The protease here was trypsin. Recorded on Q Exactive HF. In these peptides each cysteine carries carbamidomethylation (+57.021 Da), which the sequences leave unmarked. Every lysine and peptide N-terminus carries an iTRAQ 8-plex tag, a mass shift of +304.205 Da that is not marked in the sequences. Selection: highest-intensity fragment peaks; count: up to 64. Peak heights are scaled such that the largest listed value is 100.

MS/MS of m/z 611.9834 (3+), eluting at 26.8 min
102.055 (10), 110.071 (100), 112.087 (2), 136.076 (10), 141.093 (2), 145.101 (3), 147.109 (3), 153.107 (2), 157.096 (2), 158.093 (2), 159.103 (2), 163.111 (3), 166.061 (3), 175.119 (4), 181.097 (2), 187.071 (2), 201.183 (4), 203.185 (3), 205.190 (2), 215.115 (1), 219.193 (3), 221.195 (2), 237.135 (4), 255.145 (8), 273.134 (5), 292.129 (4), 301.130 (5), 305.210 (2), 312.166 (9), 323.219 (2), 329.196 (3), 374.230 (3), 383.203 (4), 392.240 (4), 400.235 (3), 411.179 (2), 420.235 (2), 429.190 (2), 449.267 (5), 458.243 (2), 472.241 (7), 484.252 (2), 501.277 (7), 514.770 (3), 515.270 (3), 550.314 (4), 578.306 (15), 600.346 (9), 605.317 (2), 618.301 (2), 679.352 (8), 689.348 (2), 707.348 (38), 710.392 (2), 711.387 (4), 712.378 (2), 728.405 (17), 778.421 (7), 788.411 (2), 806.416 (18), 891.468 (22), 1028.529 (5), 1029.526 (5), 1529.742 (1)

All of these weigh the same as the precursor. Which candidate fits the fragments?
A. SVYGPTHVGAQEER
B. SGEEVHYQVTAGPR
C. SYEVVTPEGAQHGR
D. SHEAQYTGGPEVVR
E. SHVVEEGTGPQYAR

The answer is B. The b and y ions that match come to 3 for A, 15 for B, 2 for C, 3 for D and 2 for E.

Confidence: 0.99
Annotated peaks:
102.055 → E immonium
110.071 → H immonium
112.087 → R-NH3 immonium
136.076 → Y immonium
158.093 → y1-NH3
175.119 → y1
187.071 → int GE
237.135 → int VH
255.145 → y2-NH3
273.134 → int HY-CO
292.129 → int YQ
301.130 → int HY
305.210 → tag ion
312.166 → y3-NH3
329.196 → y3
383.203 → y4-NH3
392.240 → b1
400.235 → y4
429.190 → int HYQ
449.267 → b2
472.241 → b6++
484.252 → y5-NH3
501.277 → y5
514.770 → y9++
550.314 → a3
578.306 → b3
600.346 → y6
679.352 → a4
689.348 → b4-H2O
707.348 → b4
710.392 → y7-H2O
711.387 → y7-NH3
728.405 → y7
778.421 → a5
788.411 → b5-H2O
806.416 → b5
891.468 → y8
1028.529 → y9
1029.526 → y9 isotope